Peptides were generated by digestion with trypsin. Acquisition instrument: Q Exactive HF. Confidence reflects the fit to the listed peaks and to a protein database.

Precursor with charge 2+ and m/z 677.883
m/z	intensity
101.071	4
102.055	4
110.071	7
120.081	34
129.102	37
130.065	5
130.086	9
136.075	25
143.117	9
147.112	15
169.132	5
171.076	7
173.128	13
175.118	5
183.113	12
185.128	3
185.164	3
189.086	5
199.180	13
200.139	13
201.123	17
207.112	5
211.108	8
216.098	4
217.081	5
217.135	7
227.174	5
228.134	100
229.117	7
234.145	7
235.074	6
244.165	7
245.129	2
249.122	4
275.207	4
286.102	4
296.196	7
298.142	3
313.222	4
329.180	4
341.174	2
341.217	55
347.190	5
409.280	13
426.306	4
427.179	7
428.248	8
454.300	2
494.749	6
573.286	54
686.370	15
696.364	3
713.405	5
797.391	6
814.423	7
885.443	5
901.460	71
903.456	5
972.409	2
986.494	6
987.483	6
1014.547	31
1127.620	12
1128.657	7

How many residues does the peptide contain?
Peptide length = 12 residues.

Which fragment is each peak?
{"147.112": "y1", "347.190": "y3", "573.286": "y5", "686.370": "y6", "814.423": "y7", "901.460": "y8", "1014.547": "y9", "1127.620": "y10", "228.134": "b2", "341.217": "b3", "454.300": "b4", "129.102": "y1-H2O", "130.086": "y1-NH3", "329.180": "y3-H2O", "211.108": "b2-NH3", "200.139": "a2", "313.222": "a3", "426.306": "a4", "173.128": "internal IS-CO", "183.113": "internal IS-H2O", "199.180": "internal LI-CO", "201.123": "internal IS", "216.098": "internal SQ", "227.174": "internal LI", "427.179": "internal PEAE", "428.248": "internal NLIS", "101.071": "Q immonium", "102.055": "E immonium"}

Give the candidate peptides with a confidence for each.
1) LNLISQLPEAEK (very strong, 98%)